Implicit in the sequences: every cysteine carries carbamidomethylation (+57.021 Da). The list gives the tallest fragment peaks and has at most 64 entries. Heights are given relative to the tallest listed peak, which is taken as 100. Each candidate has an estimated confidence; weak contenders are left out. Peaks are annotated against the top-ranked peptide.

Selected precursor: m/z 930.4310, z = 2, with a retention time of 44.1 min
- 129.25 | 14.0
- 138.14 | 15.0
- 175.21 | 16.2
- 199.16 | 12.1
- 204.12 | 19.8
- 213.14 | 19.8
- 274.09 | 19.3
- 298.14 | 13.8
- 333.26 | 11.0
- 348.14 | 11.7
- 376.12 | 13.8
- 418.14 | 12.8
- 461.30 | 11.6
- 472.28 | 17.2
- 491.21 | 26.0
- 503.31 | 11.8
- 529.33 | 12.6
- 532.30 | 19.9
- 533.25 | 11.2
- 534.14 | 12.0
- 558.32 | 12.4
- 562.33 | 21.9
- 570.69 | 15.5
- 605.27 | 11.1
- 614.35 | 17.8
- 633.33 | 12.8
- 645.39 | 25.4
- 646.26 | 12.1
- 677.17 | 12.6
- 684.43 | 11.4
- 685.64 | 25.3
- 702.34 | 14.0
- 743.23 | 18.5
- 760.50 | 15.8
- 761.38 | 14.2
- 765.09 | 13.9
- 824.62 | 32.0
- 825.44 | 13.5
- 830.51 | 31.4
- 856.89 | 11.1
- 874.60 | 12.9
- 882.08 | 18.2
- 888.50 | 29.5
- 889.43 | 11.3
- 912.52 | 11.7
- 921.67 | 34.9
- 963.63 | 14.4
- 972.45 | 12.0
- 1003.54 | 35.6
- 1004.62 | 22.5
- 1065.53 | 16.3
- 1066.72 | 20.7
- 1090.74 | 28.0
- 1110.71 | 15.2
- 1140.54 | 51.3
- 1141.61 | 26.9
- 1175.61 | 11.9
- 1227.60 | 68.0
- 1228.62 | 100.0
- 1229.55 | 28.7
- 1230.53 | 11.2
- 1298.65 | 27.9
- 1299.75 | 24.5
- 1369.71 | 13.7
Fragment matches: y_1+ (175.21), b_2+ (213.14), a_3+ (348.14), b_3+ (376.12), b_4+ (491.21), y_4+ (532.30), a_5+ (534.14), a_6+ (605.27), y_10++ (614.35), b_6+ (633.33), y_5+ (645.39), y_5+ M+1 (646.26), y_12++ (685.64), b_7-H2O+ (702.34), y_6+ (760.50), y_14++ (824.62), y_15++ (882.08), y_7+ (888.50), y_7+ M+1 (889.43), prec-H2O++ (921.67), b_9+ (972.45), y_8+ (1003.54), y_8+ M+1 (1004.62), y_9+ (1140.54), y_9+ M+1 (1141.61), y_10+ (1227.60), y_11+ (1298.65), y_11+ M+1 (1299.75), y_12+ (1369.71)
Candidate: PDYDAASHDQDIMLLR - 99%
PTMs: none | Molecular formula: C79H122N22O28S | Intensity explained: 51% | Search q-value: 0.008 | Organism: Homo sapiens | Neutral mass: 1858.847 Da | Peptide ends: one end was not made by the enzyme

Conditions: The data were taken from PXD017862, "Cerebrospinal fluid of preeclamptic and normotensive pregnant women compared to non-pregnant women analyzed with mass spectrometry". The sample was taken from Homo sapiens. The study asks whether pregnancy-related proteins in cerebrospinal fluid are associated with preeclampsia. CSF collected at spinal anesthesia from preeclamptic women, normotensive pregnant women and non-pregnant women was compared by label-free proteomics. Recorded for this sample: material: cerebrospinal fluid. Proteolysis was carried out with trypsin. How were the spectra acquired? On Orbitrap Fusion Lumos, using HCD. MS2 resolution: low (0.5 m/z tolerance).